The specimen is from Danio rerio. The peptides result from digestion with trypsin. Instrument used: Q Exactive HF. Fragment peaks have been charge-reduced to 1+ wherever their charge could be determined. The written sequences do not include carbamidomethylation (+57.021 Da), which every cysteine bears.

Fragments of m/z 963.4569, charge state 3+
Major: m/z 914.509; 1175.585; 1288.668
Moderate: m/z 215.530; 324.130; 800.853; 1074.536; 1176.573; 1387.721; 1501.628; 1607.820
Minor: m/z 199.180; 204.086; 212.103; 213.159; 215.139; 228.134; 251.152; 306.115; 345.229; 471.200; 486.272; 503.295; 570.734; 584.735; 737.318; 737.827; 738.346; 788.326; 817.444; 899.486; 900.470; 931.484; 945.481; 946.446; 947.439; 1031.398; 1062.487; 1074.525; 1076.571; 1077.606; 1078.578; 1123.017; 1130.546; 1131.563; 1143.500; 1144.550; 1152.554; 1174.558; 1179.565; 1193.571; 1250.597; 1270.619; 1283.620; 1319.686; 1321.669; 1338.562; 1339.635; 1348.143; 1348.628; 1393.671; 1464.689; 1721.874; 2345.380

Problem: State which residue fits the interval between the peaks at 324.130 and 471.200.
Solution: The distance between the peaks is 147.070, which fits the residue mass of phenylalanine (F), 147.068.

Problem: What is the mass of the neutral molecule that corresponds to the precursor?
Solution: The value is 2887.349 Da, the product of (m/z − 1.00728) and 3.

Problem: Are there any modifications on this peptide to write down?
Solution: None.

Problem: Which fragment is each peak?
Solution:
345.229  y3
503.295  y5
817.444  y8
914.509  y9
1074.536  y10
1175.585  y11
1288.668  y12
1387.721  y13
1607.820  y15
324.130  b3
471.200  b4
788.326  b6
1031.398  b8
584.735  b9^2
1338.562  b11
1501.628  b12
800.853  b13^2
486.272  y5-NH3
306.115  b3-H2O
1348.628  b24-H2O^2
213.159  VL internal
215.139  LT internal
228.134  NL internal
251.152  HL internal

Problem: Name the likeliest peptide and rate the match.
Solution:
#1 GHEFMWNEHLGYVLTCPSNLGTGLR, probability 99%